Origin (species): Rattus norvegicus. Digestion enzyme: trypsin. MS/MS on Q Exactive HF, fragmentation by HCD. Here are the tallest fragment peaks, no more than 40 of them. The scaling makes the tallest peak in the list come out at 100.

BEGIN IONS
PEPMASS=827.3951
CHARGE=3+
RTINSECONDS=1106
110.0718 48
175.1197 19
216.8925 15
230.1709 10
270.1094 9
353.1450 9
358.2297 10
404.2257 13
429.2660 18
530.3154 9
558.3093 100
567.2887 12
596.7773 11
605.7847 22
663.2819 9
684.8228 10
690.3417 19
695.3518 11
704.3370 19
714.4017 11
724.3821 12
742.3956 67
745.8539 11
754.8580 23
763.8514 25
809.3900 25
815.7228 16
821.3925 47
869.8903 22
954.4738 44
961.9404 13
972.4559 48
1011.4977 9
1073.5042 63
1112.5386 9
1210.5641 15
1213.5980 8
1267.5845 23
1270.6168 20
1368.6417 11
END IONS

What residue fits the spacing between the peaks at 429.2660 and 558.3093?
The residue matching the gap of 129.0433 is glutamate (E), residue mass 129.0426.

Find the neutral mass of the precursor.
2479.163 Da; that is (m/z − 1.00728) times 3.

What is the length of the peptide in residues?
It has 21 residues.

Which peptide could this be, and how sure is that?
[+229.1629]-GAAEPSPDGTTGHTYNQYTQR
Estimated probability: 0.99

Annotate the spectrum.
Imm-H 110.0718, y1 175.1197, intact tag 230.1709, internal PDG 270.1094, b2 358.2297, y3 404.2257, b3 429.2660, a4 530.3154, b4 558.3093, y4 567.2887, y9-H2O++ 596.7773, y9++ 605.7847, y11++ 684.8228, y5 695.3518, b13++ 704.3370, a6 714.4017, b6-H2O 724.3821, b6 742.3956, b14-H2O++ 745.8539, b14++ 754.8580, y13++ 763.8514, y6 809.3900, precursor-H2O+++ 821.3925, y15++ 869.8903, b8 954.4738, y17++ 961.9404, y7 972.4559, b9 1011.4977, y8 1073.5042, b10 1112.5386, y9 1210.5641, b11 1213.5980, y10 1267.5845, b12 1270.6168, y11 1368.6417

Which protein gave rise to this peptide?
Fibronectin (Fn1, P04937), residues 2427 to 2447.

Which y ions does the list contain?
y1, y3, y4, y5, y6, y7, y8, y9, y10, y11, y13, y15 and y17.

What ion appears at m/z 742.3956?
The peak at m/z 742.3956 comes from b6, that is, the first 6 residues (GAAEPS), charge 1+.